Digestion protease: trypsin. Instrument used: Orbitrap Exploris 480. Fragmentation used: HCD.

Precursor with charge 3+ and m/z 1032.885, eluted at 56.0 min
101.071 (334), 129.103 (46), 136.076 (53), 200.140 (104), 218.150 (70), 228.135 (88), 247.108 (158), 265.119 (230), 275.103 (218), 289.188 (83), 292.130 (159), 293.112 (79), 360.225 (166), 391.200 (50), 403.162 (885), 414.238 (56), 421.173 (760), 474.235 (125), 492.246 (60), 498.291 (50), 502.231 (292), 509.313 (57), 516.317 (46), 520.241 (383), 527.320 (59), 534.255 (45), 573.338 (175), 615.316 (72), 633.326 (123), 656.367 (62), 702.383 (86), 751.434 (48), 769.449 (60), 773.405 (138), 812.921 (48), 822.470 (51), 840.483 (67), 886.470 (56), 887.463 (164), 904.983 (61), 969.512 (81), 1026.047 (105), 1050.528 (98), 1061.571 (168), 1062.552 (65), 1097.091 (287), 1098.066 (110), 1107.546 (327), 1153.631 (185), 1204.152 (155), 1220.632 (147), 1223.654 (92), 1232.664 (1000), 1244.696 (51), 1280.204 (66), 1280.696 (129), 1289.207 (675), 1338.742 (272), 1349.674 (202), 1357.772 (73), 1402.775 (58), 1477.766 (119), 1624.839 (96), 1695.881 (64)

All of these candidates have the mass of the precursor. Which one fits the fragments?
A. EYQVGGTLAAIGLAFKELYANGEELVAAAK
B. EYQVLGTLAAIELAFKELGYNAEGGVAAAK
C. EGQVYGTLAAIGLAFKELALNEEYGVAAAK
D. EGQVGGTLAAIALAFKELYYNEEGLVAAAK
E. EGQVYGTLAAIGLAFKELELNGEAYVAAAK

B, that is, EYQVLGTLAAIELAFKELGYNAEGGVAAAK. The b and y ion matches total 10 for A, 30 for B, 5 for C, 3 for D and 4 for E.

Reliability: 99%
Annotation: {"101.071": "imm(Q)", "129.103": "y1-H2O", "136.076": "imm(Y)", "200.140": "y2-H2O", "218.150": "y2", "228.135": "int QV", "265.119": "a2", "275.103": "b2-H2O", "289.188": "y3", "292.130": "int YQ", "293.112": "b2", "360.225": "y4", "391.200": "int YQV", "403.162": "b3-H2O", "421.173": "b3", "492.246": "a4", "502.231": "b4-H2O", "516.317": "y6", "520.241": "b4", "573.338": "y7", "615.316": "b5-H2O", "633.326": "b5", "702.383": "y8", "812.921": "y16++", "886.470": "b8-H2O", "887.463": "y10", "904.983": "y18++", "969.512": "y19++", "1026.047": "y20++", "1050.528": "y11", "1061.571": "y21++", "1097.091": "y22++", "1107.546": "y12", "1153.631": "y23++", "1204.152": "y24++", "1220.632": "y13", "1223.654": "y25-H2O++", "1232.664": "y25++", "1280.204": "y26-H2O++", "1280.696": "y26-NH3++", "1289.207": "y26++", "1338.742": "y27++", "1349.674": "y14", "1402.775": "y28++", "1477.766": "y15", "1624.839": "y16", "1695.881": "y17"}